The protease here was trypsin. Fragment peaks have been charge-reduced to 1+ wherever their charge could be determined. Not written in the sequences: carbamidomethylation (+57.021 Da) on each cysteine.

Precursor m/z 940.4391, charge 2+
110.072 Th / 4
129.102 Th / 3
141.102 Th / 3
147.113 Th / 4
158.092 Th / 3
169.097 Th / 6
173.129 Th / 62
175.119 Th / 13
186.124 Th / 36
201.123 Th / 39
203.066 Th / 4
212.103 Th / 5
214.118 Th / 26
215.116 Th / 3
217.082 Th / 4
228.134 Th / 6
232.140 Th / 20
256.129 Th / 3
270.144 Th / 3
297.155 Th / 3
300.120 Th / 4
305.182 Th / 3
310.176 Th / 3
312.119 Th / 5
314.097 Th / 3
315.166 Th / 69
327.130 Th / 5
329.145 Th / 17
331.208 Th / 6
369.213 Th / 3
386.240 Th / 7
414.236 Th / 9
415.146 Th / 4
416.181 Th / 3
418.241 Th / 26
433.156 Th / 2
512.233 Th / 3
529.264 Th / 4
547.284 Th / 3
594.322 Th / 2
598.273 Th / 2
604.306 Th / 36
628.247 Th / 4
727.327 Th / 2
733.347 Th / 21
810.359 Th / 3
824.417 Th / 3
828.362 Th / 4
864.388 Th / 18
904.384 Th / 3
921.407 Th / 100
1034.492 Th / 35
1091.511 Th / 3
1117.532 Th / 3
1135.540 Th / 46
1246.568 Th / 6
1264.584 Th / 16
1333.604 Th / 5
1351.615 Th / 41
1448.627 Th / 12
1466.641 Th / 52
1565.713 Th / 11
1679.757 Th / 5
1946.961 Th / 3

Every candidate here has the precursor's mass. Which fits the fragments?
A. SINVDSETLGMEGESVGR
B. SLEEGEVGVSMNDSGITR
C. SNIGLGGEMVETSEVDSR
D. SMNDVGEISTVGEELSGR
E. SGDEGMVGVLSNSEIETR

Answer A: SINVDSETLGMEGESVGR. Matches among the b and y ions: 21 for A, 3 for B, 3 for C, 4 for D and 1 for E.

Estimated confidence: secure
Fragment matches:
y1-NH3: 158.092
a2: 173.129
y1: 175.119
NV-CO internal: 186.124
b2: 201.123
DS internal: 203.066
NV internal: 214.118
y2-NH3: 215.116
SE internal: 217.082
IN internal: 228.134
y2: 232.140
b3-H2O: 297.155
b3: 315.166
NVD internal: 329.145
y3: 331.208
a4: 386.240
b4: 414.236
NVDS internal: 416.181
y4: 418.241
DSET internal: 433.156
b5-NH3: 512.233
b5: 529.264
y5: 547.284
y6: 604.306
b7-H2O: 727.327
y7: 733.347
y8: 864.388
y9-NH3: 904.384
y9: 921.407
y10: 1034.492
y11-H2O: 1117.532
y11: 1135.540
y12-H2O: 1246.568
y12: 1264.584
b13: 1333.604
y13: 1351.615
y14-H2O: 1448.627
y14: 1466.641
y15: 1565.713
y16: 1679.757